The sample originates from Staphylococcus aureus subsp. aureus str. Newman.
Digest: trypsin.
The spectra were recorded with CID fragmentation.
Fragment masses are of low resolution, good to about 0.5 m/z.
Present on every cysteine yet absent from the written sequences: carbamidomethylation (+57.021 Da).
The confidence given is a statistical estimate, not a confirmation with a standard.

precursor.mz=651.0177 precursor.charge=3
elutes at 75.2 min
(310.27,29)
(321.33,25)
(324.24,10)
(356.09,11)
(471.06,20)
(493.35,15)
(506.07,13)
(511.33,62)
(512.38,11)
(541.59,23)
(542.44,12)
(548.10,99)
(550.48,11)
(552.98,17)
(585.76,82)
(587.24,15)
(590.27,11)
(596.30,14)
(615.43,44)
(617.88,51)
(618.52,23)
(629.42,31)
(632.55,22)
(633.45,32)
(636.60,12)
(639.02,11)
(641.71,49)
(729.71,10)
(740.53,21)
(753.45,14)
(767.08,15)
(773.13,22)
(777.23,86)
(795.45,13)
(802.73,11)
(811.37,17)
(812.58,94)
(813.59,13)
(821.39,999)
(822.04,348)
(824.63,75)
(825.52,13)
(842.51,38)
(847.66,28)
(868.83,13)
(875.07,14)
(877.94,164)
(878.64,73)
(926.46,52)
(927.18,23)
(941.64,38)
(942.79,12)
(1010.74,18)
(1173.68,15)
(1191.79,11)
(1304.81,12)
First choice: VPIPSGQYVYSLPNDR[+10.0083]K[+8.0142] [confident, 99%]
Molecular formula: C76[13C]12H137N17[15N]6O26; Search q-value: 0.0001; Organism: Staphylococcus aureus
Ions assigned:
- 821.39: y14++
- 877.94: y15++
- 548.10: y14+++
- 812.58: y14-H2O++
- 585.76: y15+++
- 926.46: y16++
- 842.51: b8
- 941.64: b9
- 629.42: y5-H2O
- 310.27: b3
- 847.66: y7
- 321.33: y2
- 773.13: y13++
- 942.79: b9 13C
- 1304.81: b12